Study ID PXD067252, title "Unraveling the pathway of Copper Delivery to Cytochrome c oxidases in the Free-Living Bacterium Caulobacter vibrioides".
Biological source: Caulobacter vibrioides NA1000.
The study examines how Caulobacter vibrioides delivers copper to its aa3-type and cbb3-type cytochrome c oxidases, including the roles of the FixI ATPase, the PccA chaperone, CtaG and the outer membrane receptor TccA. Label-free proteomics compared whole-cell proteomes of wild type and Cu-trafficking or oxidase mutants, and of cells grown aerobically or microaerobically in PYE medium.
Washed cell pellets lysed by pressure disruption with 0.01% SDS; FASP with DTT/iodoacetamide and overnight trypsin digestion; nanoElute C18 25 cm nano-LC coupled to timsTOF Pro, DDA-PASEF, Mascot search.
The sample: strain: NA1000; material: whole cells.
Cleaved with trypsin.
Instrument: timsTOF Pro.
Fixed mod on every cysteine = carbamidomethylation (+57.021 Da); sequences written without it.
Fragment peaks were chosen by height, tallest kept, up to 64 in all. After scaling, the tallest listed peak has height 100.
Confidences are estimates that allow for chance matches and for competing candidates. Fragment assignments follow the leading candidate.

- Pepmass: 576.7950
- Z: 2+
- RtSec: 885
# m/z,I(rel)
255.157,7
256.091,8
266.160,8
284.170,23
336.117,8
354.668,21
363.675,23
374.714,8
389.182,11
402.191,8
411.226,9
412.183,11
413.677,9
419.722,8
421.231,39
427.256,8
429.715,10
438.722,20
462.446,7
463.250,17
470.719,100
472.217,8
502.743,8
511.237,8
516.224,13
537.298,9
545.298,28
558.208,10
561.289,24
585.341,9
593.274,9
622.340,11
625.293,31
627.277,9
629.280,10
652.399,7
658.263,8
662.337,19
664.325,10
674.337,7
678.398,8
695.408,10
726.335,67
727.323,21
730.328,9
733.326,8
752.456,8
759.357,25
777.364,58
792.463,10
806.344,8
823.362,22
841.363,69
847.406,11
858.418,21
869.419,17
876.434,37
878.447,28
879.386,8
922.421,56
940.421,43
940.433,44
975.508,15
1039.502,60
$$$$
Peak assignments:
- y2 +HK, 284.170
- y3 +H, 421.231
- y5 +GM[+15.9949], 625.293
- y6 +T, 726.335
- y6^2+, 363.675
- y7 +D, 841.363
- y8 +V, 940.433
- y8^2+, 470.719
- y9 +V, 1039.502
- b4, 427.256
- b8, 869.419
- y2-H2O, 266.160
- y5-CH4SO, 561.289
- y6-CH4SO, 662.337
- y6-H2O^2+, 354.668
- y7-CH4SO, 777.364
- y7-H2O^2+, 412.183
- y8-CH4SO, 876.434
- y8-H2O, 922.421
- y8-CH4SO^2+, 438.722
- y9-CH4SO, 975.508
Peptide: LVVDTGM[+15.9949]HHK
Reliability: 0.99
Next best: nothing close
Mods: oxidation on M7; Formula: C49H81N15O15S; Precursor mass error: -0.2 ppm; Explained intensity: 59%; Cleavages seen: 7 of 9; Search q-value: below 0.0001; From protein: Conserved hypothetical cytosolic protein (CCNA_01139, A0A0H3C6K4); Position in protein: 502-511; Protein's organism: Caulobacter vibrioides; Precursor neutral mass: 1151.575 Da